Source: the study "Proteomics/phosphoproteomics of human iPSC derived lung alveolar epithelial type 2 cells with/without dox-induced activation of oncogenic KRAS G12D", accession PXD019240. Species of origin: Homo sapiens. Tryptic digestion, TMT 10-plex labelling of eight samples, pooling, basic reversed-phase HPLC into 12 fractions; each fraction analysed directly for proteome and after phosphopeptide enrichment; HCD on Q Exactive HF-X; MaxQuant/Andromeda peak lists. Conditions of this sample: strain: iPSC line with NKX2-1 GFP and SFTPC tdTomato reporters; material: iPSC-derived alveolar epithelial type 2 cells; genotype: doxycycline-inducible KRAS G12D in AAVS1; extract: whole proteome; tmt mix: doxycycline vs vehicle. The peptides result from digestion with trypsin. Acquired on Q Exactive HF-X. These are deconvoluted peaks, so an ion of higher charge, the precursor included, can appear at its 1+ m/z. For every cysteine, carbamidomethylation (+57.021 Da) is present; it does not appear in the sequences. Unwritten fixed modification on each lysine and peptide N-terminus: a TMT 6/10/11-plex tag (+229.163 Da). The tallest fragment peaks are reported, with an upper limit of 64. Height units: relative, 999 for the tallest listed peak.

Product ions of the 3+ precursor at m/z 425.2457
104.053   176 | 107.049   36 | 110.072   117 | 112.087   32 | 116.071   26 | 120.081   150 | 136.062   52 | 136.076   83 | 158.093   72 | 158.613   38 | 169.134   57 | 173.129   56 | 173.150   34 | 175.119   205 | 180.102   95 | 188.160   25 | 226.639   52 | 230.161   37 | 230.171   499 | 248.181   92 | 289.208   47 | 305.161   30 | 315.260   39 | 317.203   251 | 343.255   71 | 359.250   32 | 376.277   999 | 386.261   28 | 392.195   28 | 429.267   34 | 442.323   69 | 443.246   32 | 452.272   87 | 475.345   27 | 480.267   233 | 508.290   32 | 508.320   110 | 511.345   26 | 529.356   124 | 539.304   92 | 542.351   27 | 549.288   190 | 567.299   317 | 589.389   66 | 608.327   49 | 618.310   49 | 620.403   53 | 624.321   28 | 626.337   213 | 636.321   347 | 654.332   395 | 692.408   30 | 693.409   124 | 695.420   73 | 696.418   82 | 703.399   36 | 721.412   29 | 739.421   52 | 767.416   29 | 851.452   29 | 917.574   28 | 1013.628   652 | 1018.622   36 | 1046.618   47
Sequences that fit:
1. SYSSLMK 98%
PTMs: only the fixed ones | Error: -0.1 ppm | Share of listed intensity explained: 56% | Backbone bonds with an ion: 6 of 6 | From protein: Coiled-coil domain-containing protein 25 (CCDC25, Q86WR0) | Residues: 185-191 | Neutral mass: 1272.715 Da | Residues whose order the peaks leave open: none
Fragment matches: 376.277 y1, 620.403 y3, 317.203 b1, 480.267 b2, 567.299 b3, 654.332 b4, 767.416 b5, 359.250 y1-NH3, 549.288 b3-H2O, 636.321 b4-H2O, 289.208 a1, 452.272 a2, 539.304 a3, 626.337 a4, 739.421 a5, 104.053 immonium M, 136.076 immonium Y, 230.171 whole tag